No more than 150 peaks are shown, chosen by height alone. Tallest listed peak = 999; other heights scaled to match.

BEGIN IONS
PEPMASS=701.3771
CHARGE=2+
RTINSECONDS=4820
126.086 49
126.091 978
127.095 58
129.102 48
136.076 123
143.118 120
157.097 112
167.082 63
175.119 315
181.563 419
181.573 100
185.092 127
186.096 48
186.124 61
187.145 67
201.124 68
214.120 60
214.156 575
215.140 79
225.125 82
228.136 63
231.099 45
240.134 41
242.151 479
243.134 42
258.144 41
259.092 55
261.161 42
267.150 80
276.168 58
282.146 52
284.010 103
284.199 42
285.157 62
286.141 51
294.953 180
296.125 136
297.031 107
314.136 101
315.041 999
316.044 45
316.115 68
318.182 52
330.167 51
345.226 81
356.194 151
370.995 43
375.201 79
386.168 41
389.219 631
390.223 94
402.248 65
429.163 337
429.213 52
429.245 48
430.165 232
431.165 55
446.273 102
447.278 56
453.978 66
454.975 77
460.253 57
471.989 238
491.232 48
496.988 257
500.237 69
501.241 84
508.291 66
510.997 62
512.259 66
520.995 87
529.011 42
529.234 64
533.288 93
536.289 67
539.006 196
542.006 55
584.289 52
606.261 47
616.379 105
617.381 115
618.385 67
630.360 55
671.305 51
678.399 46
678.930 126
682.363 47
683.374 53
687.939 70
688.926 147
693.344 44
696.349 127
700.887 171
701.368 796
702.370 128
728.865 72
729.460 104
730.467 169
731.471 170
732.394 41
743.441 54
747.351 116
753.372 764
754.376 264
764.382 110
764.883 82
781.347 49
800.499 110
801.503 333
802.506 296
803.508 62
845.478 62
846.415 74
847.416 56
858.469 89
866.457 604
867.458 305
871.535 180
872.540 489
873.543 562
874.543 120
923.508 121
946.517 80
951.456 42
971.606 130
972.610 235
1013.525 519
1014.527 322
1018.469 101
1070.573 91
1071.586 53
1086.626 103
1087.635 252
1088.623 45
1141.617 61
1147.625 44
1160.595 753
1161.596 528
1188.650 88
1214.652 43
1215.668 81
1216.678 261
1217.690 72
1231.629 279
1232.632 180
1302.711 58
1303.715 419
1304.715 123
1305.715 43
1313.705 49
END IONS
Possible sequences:
1. K(ac)AFFLGYMINR (near certain, 99%)
PTMs: acetylation on K1
Elemental formula: C67H100N16O15S
Matched intensity: 40%
Bond coverage: 9 of 10
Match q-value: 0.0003
Species: Saccharomyces cerevisiae
Order not fixed by the main ion series: I9-N10
Annotation: Imm-K(ac)-NH3 126.091; Imm-K(ac)-NH3 M+1 127.095; Imm-Y 136.076; a1 143.118; y1 175.119; a2 214.156; b2-NH3 225.125; b2 242.151; int(FLG) 318.182; b3 389.219; b3 M+1 390.223; y3 402.248; a4 508.291; y4 533.288; b4 536.289; y5 696.349; p(2+) 701.368; y6 753.372; y6 M+1 754.376; y7 866.457; y7 M+1 867.458; y8 1013.525; y8 M+1 1014.527; y9 1160.595; y9 M+1 1161.596; y10 1231.629; y10 M+1 1232.632

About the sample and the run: The material is from Saccharomyces cerevisiae. Recorded for this sample: material: cells; medium: medium lacking leucine and uracil. The digest was prepared with trypsin. Instrument: Orbitrap Eclipse, HCD.